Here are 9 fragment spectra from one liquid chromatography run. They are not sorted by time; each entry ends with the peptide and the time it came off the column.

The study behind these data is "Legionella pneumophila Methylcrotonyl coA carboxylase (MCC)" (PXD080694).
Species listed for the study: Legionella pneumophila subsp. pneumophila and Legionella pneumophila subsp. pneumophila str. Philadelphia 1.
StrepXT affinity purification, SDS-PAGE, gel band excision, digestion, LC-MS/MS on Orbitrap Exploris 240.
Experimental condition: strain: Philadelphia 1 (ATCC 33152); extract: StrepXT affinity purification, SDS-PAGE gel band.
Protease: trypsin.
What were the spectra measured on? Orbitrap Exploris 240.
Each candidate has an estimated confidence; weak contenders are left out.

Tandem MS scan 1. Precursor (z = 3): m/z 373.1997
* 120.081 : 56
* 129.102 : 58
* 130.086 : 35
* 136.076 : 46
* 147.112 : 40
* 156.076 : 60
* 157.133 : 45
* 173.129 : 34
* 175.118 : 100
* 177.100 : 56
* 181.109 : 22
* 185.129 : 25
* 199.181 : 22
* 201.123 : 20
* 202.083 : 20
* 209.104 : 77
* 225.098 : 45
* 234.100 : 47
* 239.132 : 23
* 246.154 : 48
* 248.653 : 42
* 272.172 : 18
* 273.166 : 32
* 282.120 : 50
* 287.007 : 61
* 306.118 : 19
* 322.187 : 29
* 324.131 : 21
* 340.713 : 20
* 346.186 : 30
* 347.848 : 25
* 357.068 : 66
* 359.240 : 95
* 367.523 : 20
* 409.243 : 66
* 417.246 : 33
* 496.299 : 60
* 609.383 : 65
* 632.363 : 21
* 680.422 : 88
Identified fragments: 175.118 y1 +R, 246.154 y2 +A, 359.240 y3 +L, 496.299 y4 +H, 248.653 y4 2+, 609.383 y5 +L, 680.422 y6 +A, 340.713 y6 2+, 409.243 y7 2+ +H, 273.166 y7 3+, 202.083 a2, 367.523 precursor-NH3 3+, 322.187 int. HAL, 324.131 int. DAH
Candidates: {"NDAHALHLAR": "very high, 99%"}
Retention time: 22.5 min

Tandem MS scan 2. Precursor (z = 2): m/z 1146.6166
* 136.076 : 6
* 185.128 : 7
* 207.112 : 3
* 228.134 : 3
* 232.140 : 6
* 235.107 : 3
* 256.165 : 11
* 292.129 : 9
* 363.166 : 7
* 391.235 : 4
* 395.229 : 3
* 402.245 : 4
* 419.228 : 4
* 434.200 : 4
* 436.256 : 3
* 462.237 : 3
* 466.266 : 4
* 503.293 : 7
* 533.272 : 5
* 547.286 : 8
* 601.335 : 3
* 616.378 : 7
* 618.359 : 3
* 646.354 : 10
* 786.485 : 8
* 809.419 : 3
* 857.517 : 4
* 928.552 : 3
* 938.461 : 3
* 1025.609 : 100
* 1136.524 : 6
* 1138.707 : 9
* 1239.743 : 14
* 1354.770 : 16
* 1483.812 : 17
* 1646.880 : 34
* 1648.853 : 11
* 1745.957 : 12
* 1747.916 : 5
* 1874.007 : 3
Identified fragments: 232.140 y2 +GR, 402.245 y4 +GI, 503.293 y5 +T, 616.378 y6 +I, 786.485 y8 +GI, 857.517 y9 +A, 928.552 y10 +A, 1025.609 y11 +P, 1239.743 y13 +TI, 1354.770 y14 +D, 1483.812 y15 +E, 1646.880 y16 +Y, 1745.957 y17 +V, 1874.007 y18 +Q, 185.128 b2 +LA, 256.165 b3 +A, 419.228 b4 +Y, 547.286 b5 +Q, 646.354 b6 +V, 809.419 b7 +Y, 938.461 b8 +E, 1136.524 b10-H2O, 391.235 a4, 618.359 a6, 207.112 int. AY-CO, 228.134 int. QV, 235.107 int. AY, 292.129 int. YQ, 363.166 int. AYQ, 434.200 int. AAYQ, 462.237 int. AYQV, 136.076 imm Y
Candidates: {"LAAYQVYEDTIPAAGIITGIGR": "very high, 99%"}
Retention time: 55.1 min

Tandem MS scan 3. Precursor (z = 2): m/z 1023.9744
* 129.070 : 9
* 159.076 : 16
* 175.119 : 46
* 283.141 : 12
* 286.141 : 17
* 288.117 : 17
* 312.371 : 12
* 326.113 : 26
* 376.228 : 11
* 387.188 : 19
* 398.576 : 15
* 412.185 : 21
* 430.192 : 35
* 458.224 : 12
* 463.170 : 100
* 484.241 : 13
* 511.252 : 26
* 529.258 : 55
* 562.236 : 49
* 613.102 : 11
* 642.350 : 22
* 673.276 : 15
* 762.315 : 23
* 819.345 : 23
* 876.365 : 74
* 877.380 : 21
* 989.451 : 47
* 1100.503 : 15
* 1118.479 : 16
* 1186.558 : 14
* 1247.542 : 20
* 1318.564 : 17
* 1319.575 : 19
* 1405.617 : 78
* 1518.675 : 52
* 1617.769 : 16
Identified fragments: 175.119 y1 +R, 326.113 y2 +C[+47.9847], 463.170 y3 +H, 562.236 y4 +V, 762.315 y6 +AE, 819.345 y7 +G, 876.365 y8 +G, 989.451 y9 +L, 1118.479 y10 +E, 1247.542 y11 +E, 1318.564 y12 +A, 1405.617 y13 +S, 1518.675 y14 +I, 1617.769 y15 +V, 430.192 b5, 529.258 b6 +V, 642.350 b7 +I, 673.276 y5-H2O, 283.141 b4-H2O, 412.185 b5-H2O, 511.252 b6-H2O, 159.076 int. TG, 286.141 int. GEV, 288.117 int. TGE, 387.188 int. TGEV, 1319.575 y12 iso1
Candidates: {"AATGEVISAEELGGAEVHC[+47.9847]R": "high, 90%"}
Retention time: 40.9 min

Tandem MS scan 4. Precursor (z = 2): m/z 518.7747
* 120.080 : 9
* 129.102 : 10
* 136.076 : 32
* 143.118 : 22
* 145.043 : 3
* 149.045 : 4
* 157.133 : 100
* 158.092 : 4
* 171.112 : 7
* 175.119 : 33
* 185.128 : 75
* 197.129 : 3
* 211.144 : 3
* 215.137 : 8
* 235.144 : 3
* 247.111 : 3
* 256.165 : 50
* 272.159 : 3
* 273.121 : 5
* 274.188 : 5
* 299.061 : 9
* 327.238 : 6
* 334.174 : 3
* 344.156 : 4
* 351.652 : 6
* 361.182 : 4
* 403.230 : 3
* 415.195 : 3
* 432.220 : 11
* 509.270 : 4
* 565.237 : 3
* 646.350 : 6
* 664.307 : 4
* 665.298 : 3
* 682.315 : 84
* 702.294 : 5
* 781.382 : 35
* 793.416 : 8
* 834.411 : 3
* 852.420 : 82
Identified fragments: 175.119 y1 +R, 361.182 y3 +AD, 432.220 y4 +A, 682.315 y6 +YS, 781.382 y7 +V, 852.420 y8 +A, 185.128 b2 +AI, 256.165 b3 +A, 158.092 y1-NH3, 273.121 y2-NH3, 344.156 y3-NH3, 415.195 y4-NH3, 664.307 y6-H2O, 834.411 y8-H2O, 157.133 a2, 143.118 int. AV-CO, 171.112 int. AV, 334.174 int. AVY, 136.076 imm Y
Candidates: {"AIAVYSAADR": "very high, 99%"}
Retention time: 27.4 min

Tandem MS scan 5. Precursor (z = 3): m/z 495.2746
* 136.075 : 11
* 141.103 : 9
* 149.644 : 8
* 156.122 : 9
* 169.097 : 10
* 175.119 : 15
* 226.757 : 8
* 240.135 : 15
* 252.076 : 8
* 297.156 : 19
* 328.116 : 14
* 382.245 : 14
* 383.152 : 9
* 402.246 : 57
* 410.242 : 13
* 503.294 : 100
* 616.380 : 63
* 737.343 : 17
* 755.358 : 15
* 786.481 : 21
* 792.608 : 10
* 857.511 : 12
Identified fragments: 175.119 y1 +R, 402.246 y4 +GIG, 503.294 y5 +T, 616.380 y6 +I, 786.481 y8 +GI, 857.511 y9 +A, 755.358 b8, 328.116 b3-H2O, 737.343 b8-H2O, 141.103 int. PA-CO, 169.097 int. PA, 240.135 int. PAA, 297.156 int. PAAG, 410.242 int. PAAGI
Candidates: {"EDTIPAAGIITGIGR": "very high, 99%"}
Retention time: 48.4 min

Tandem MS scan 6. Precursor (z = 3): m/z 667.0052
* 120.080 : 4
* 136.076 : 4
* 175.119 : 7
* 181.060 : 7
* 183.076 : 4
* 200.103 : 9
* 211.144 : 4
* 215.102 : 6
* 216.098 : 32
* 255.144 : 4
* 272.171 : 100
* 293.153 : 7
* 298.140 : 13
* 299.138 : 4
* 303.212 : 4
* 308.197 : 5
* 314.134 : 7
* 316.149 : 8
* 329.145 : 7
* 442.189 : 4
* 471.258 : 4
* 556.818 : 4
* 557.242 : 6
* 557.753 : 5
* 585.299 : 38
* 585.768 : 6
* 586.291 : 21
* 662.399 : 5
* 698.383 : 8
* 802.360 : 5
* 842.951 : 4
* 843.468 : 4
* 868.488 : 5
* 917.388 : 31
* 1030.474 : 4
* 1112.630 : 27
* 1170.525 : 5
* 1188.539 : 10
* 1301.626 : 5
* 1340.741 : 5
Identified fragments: 175.119 y1 +R, 272.171 y2 +P, 585.299 y5 +PTD, 293.153 y5 2+, 698.383 y6 +I, 868.488 y8 +GI, 308.197 b3 +PPL, 471.258 b4 +Y, 586.291 b5 +D, 802.360 b7 +SE, 917.388 b8 +D, 1030.474 b9 +L, 1188.539 b11 +TG, 1301.626 b12 +I, 255.144 y2-NH3, 1170.525 b11-H2O, 211.144 int. PL, 314.134 int. PTD, 136.076 imm Y
Candidates: {"PPLYDSEDLTGIIPTDPR": "very high, 99%"}
Retention time: 52.5 min

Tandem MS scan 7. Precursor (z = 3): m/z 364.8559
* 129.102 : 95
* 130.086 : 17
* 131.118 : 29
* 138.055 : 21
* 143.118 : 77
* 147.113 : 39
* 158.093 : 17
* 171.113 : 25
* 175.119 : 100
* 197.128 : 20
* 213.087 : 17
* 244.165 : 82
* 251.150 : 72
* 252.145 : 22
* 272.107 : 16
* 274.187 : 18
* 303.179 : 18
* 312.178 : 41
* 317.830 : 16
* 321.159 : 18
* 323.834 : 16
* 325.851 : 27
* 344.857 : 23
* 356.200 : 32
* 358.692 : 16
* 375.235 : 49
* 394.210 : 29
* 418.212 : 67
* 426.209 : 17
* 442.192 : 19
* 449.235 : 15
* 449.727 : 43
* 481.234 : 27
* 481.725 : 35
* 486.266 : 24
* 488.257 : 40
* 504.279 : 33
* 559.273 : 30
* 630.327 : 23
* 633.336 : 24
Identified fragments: 147.113 y1 +K, 321.159 y2 +C[+71.0371], 418.212 y3 +P, 633.336 y5 +SK, 426.209 y7 2+ +AM[+15.9949], 129.102 y1-H2O, 130.086 y1-NH3, 394.210 y7-CH4SO 2+, 481.234 y8-H2O 2+, 481.725 y8-NH3 2+
Candidates: {"LQAM[+15.9949]SKPC[+71.0371]K": "high, 90%"}
Retention time: 10.8 min

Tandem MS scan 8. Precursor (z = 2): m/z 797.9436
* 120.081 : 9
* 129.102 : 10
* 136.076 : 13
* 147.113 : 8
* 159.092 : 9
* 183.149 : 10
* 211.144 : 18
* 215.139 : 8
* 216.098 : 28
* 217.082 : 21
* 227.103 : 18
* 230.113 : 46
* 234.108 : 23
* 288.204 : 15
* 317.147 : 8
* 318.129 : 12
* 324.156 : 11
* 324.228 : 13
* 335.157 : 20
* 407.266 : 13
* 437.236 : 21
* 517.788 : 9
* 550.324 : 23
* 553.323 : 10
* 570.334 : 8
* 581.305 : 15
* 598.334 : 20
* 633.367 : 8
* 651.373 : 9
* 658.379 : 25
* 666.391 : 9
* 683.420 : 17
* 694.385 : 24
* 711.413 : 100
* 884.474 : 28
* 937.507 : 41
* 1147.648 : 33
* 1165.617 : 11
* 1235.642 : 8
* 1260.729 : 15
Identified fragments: 234.108 y2 +QS, 335.157 y3 +T, 658.379 y6 +PLL, 884.474 y8 +PE, 598.334 b5, 711.413 b6 +I, 937.507 b8 +PE, 517.788 b9 2+ +P, 1147.648 b10 +L, 1260.729 b11 +L, 216.098 y2-H2O, 217.082 y2-NH3, 317.147 y3-H2O, 318.129 y3-NH3, 581.305 b5-NH3, 694.385 b6-NH3, 570.334 a5, 683.420 a6, 183.149 int. IP-CO, 211.144 int. IP, 215.139 int. LT, 227.103 int. PE, 230.113 int. TQ, 324.156 int. PEP, 324.228 int. LIP, 550.324 int. PEPLL, 651.373 int. PEPLLT
Candidates: {"KNNQLIPEPLLTQS": "very high, 99%"}
Retention time: 46.6 min

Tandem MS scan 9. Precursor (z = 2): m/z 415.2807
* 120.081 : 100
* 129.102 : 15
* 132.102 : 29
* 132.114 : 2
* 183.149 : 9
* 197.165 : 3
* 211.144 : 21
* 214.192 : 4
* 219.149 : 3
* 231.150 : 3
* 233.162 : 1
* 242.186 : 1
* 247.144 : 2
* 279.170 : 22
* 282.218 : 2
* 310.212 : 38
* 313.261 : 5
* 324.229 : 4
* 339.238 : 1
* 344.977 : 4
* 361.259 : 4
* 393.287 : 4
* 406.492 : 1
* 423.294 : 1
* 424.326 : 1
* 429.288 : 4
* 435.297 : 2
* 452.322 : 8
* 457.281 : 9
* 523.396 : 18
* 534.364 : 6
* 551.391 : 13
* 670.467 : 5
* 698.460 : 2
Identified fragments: 132.102 y1 +L, 279.170 y2 +F, 242.186 b2 +KI, 339.238 b3 +P, 452.322 b4 +L, 551.391 b5 +V, 698.460 b6 +F, 435.297 b4-NH3, 534.364 b5-NH3, 214.192 a2, 424.326 a4, 523.396 a5, 670.467 a6, 183.149 int. IP-CO, 211.144 int. IP, 219.149 int. VF-CO, 247.144 int. VF, 310.212 int. PLV, 324.229 int. IPL, 423.294 int. IPLV, 457.281 int. PLVF, 120.081 imm F
Candidates: {"KIPLVFL": "very high, 98%"}
Retention time: 53.6 min